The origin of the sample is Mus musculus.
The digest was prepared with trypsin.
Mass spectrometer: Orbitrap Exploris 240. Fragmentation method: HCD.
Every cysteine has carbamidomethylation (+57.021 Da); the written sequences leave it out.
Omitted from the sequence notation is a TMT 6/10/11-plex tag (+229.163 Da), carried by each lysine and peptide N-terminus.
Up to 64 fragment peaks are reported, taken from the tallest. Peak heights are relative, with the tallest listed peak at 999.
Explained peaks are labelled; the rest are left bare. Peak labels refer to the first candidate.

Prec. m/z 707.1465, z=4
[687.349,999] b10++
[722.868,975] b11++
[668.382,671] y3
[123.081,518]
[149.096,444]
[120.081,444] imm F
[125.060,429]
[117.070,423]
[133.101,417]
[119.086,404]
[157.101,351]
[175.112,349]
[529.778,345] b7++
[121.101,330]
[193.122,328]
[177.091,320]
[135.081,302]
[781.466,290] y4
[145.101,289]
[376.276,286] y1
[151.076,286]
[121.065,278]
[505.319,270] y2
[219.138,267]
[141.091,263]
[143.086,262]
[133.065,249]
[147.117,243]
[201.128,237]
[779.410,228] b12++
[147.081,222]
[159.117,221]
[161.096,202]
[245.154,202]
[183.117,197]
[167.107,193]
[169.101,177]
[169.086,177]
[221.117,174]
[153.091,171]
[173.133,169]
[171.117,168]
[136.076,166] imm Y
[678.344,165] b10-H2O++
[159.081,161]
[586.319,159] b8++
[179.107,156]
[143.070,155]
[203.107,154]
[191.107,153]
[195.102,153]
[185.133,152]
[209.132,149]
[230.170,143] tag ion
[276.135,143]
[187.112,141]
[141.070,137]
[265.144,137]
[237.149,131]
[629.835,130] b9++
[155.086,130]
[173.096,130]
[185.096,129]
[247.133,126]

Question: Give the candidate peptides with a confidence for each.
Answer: VNHLYSDLSDALVIFQLYEK, probability 0.99

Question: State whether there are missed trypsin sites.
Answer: None present.